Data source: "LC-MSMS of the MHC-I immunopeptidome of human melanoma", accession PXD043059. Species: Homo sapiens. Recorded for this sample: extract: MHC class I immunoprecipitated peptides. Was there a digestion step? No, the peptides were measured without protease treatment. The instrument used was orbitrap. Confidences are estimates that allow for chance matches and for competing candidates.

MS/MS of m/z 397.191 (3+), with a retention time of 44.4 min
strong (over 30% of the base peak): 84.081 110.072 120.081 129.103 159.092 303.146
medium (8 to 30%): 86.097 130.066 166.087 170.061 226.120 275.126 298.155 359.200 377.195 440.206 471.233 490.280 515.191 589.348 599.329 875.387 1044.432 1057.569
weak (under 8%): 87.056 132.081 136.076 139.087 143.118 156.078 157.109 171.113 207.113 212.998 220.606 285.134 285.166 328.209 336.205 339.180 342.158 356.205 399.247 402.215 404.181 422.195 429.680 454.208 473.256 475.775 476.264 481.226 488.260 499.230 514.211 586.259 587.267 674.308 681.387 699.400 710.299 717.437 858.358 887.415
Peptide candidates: {"KWSNSFHHF": 0.99}
Intensity explained: 54% | Cleavages seen: 6 of 8 | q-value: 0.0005 | From protein: Mitogen-activated protein kinase kinase kinase kinase 3 (MAP4K3, Q8IVH8) | Precursor neutral mass: 1188.551 Da | Stretches of unproven order: K1-W2, S5-F6
Ion assignments: {"y1 +F": 166.087, "y2 +H": 303.146, "y3 +H": 440.206, "y3²⁺": 220.606, "y5 +SF": 674.308, "y7 +SN": 875.387, "b3 +KWS": 402.215, "b7": 887.415, "y2-H2O": 285.134, "y3-H2O": 422.195, "y7-NH3": 858.358, "y7-NH3²⁺": 429.680, "y8-NH3": 1044.432, "b2-NH3": 298.155, "b4-NH3": 499.230, "b5-NH3": 586.259, "K-NH3 immonium": 84.081, "N immonium": 87.056, "H immonium": 110.072, "F immonium": 120.081, "W immonium": 159.092}